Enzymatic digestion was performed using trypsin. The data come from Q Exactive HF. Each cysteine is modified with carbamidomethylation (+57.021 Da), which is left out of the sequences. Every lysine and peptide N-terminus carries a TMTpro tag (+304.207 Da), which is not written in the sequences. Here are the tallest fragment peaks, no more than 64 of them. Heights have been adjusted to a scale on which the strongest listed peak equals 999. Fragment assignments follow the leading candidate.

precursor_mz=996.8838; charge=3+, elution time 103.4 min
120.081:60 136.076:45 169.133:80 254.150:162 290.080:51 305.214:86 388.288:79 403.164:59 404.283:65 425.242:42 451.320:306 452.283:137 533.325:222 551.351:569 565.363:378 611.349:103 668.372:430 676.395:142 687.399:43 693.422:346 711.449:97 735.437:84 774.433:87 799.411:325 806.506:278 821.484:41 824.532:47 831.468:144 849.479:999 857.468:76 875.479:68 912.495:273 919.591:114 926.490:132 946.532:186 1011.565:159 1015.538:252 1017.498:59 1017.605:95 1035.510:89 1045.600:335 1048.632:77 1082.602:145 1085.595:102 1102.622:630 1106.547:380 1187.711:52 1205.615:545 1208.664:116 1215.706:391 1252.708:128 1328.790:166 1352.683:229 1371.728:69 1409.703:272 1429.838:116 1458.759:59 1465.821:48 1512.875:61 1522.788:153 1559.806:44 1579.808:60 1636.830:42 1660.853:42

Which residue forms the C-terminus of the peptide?
Lysine, symbol K.

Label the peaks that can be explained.
y1 +K (451.32) | y2 +N (565.36) | y3 +Q (693.42) | y4 +L (806.51) | y5 +L (919.59) | y6 +E (1048.63) | y7 +C (1208.66) | y8 +Y (1371.73) | y9 +S (1458.76) | y10 +T (1559.81) | y11 +T (1660.85) | b1 +F (452.28) | b2 +V (551.35) | b4 +PS (735.44) | b5 +N (849.48) | b6 +P (946.53) | b7 +V (1045.60) | b8 +G (1102.62) | b9 +I (1215.71) | b10 +L (1328.79) | b11 +T (1429.84) | y3-NH3 (676.40) | b5-H2O (831.47) | b8-NH3 (1085.60) | b12-H2O (1512.88) | a5 (821.48) | a7 (1017.61) | a9 (1187.71) | PVG internal (254.15) | CE internal (290.08) | CEL internal (403.16) | imm. F (120.08) | imm. Y (136.08) | cleaved tag (305.21)

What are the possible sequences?
FVPSNPVGILTTSYCELLQNK (confident)
Another precursor seems to contribute: VEPGSTCAVFGLGGVGLAVIMGCK [z=3] - b2 (533.33) | y2 (611.35) | y3 (668.37) | b4 (687.40) | b5 (774.43) | y4 (799.41) | b6 (875.48) | y5 (912.50) | y6 (1011.57) | b7 (1035.51) | y7 (1082.60) | b8 (1106.55) | b9 (1205.62) | y9 (1252.71) | b10 (1352.68) | b11 (1409.70) | y12 (1465.82) | b12 (1522.79) | b13 (1579.81) | b14 (1636.83)